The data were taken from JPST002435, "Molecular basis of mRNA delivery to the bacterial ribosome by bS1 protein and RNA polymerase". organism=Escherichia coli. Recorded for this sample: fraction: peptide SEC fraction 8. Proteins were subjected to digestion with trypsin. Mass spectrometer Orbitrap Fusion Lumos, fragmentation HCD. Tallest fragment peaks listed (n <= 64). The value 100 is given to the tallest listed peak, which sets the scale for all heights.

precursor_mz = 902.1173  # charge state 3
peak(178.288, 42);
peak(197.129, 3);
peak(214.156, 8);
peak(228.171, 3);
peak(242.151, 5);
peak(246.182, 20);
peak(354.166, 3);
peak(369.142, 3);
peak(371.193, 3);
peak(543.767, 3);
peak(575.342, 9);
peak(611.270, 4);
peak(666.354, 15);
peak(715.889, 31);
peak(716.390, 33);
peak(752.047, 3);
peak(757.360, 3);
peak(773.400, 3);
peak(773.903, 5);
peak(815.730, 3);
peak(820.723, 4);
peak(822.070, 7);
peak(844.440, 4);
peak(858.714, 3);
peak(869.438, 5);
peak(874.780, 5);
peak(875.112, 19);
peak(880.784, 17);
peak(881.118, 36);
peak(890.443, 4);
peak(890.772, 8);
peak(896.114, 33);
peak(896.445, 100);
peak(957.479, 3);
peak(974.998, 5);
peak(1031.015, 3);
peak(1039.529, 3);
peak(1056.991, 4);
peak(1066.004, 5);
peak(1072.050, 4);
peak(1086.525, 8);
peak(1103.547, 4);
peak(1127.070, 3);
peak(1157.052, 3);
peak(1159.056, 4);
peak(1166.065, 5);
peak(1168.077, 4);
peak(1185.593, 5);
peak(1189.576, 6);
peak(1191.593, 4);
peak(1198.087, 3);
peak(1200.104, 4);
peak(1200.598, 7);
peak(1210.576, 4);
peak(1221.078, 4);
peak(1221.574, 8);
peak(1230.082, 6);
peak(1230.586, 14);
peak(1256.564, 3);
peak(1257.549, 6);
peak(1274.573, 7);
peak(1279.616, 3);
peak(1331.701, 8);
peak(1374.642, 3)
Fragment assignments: 246.182 (y2 +VK); 575.342 (y5 +TVE); 844.440 (y8 +PGD); 1331.701 (y12); 666.354 (y12 2+); 715.889 (y13 2+ +V); 773.400 (y14 2+ +D); 974.998 (y17 2+ +M[Oxidation]KQ); 1103.547 (y19 2+ +EQ); 242.151 (b2 +QL); 371.193 (b3 +E); 1274.573 (b10); 1230.082 (b21 2+); 1279.616 (b22 2+ +V); 228.171 (y2-H2O); 1159.056 (y20-NH3 2+); 354.166 (b3-NH3); 611.270 (b5-NH3); 1210.576 (b10-CH4SO); 1256.564 (b10-H2O); 1257.549 (b10-NH3); 1056.991 (b18-NH3 2+); 1157.052 (b20-NH3 2+); 1221.078 (b21-H2O 2+); 1221.574 (b21-NH3 2+); 214.156 (a2); 880.784 (parent-CH4SO 3+); 896.114 (parent-H2O 3+); 896.445 (parent-NH3 3+); 197.129 (VP internal); 716.390 (y13 2+ isotope); 773.903 (y14 2+ isotope); 881.118 (parent-CH4SO 3+ isotope); 1230.586 (b21 2+ isotope)
Likeliest peptide: QLEQEQM[Oxidation]KQDVPSFRPGDTVEVK, probability 99%
Modifications: oxidation on M7; Elemental formula: C115H186N32O41S; Calculated monoisotopic mass: 2703.3174 Da; Intensity explained: 70%; Bond coverage: 11 of 22; Protein: Large ribosomal subunit protein bL19 (rplS, P0A7K8); Position in protein: 7-29; Organism: Escherichia coli